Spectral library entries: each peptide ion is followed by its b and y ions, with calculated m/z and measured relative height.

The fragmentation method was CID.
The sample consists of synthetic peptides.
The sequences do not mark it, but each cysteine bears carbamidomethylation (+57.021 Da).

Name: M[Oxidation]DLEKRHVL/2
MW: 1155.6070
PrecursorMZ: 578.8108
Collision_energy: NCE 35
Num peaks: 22
231.170 23 y2
263.070 67 b2
317.149 3 b5^2
326.716 27 y5^2
368.229 86 y3
376.154 102 b3
391.238 38 y6^2
395.200 9 b6^2
447.780 581 y7^2
463.729 134 b7^2
505.196 186 b4
505.293 186 y8^2
513.263 999 b8^2
524.330 275 y4
633.291 17 b5
652.425 240 y5
781.468 90 y6
789.392 52 b6
894.552 39 y7
926.451 41 b7
1009.579 11 y8
1025.520 1 b8

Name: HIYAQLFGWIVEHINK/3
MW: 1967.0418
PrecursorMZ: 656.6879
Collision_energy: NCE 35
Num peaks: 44
243.129 216 b4^2
251.150 209 b2
256.153 27 y4^2
261.156 138 y2
307.158 26 b5^2
320.674 24 y5^2
363.700 91 b6^2
370.208 65 y6^2
374.240 62 y3
414.214 85 b3
426.751 220 y7^2
437.235 108 b7^2
485.251 107 b4
511.299 285 y4
519.790 186 y8^2
548.301 291 y9^2
558.785 289 b9^2
613.309 550 b5
615.327 136 b10^2
621.835 108 y10^2
640.341 804 y5
678.377 42 y11^2
726.393 343 b6
729.382 42 b12^2
739.410 693 y6
742.406 126 y12^2
777.925 97 y13^2
797.912 182 b13^2
852.494 441 y7
854.454 491 b14^2
859.457 999 y14^2
873.462 211 b7
911.475 275 b15^2
915.999 441 y15^2
930.483 406 b8
1038.573 70 y8
1095.595 233 y9
1116.562 144 b9
1229.647 53 b10
1242.663 66 y10
1328.715 15 b11
1355.747 17 y11
1457.758 27 b12
1594.817 3 b13

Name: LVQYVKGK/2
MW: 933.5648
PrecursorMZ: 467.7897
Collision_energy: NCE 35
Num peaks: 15
147.113 3 y1
204.134 52 y2
213.160 260 b2
332.229 51 y3
341.218 131 b3
361.713 386 y6^2
411.248 159 y7^2
431.298 102 y4
504.282 43 b4
594.361 468 y5
603.350 77 b5
722.420 999 y6
731.445 10 b6
788.466 17 b7
821.488 35 y7

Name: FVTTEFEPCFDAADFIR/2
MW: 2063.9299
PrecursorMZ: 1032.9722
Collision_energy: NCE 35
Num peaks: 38
288.203 1 y2
348.192 6 b3
435.271 34 y3
449.239 4 b4
477.738 7 y8^2
550.298 50 y4
557.753 1 y9^2
578.282 37 b5
606.279 28 y10^2
621.336 34 y5
670.801 2 y11^2
692.373 56 y6
725.350 37 b6
744.335 5 y12^2
807.400 65 y7
808.856 23 y13^2
854.393 160 b7
859.380 15 y14^2
909.904 37 y15^2
951.446 7 b8
954.468 30 y8
959.438 3 y16^2
1111.476 12 b9
1114.499 25 y9
1211.551 999 y10
1258.545 27 b10
1340.594 265 y11
1373.572 21 b11
1444.609 20 b12
1487.662 253 y12
1515.646 28 b13
1616.705 41 y13
1630.673 21 b14
1717.753 18 y14
1777.741 13 b15
1818.800 10 y15
1890.825 36 b16
1917.869 1 y16

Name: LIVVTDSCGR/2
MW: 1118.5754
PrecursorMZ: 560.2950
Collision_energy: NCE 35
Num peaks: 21
175.119 7 y1
227.175 392 b2
232.140 24 y2
326.244 343 b3
348.142 3 y6^2
392.171 61 y3
397.677 111 y7^2
425.312 246 b4
447.211 193 y8^2
479.203 133 y4
503.753 18 y9^2
526.360 136 b5
594.230 301 y5
641.387 73 b6
695.278 829 y6
728.419 38 b7
794.346 647 y7
888.450 24 b8
893.415 999 y8
945.471 14 b9
1006.499 9 y9

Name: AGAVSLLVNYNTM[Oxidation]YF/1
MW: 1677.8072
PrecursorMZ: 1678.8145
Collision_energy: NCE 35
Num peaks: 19
476.185 39 y3
499.287 35 b6
577.233 159 y4
612.372 195 b7
691.276 126 y5
711.440 281 b8
825.483 172 b9
854.339 145 y6
968.382 999 y7
988.546 896 b10
1067.450 480 y8
1102.589 97 b11
1180.534 371 y9
1203.637 405 b12
1293.618 49 y10
1350.672 206 b13
1380.650 162 y11
1479.719 692 y12
1513.736 249 b14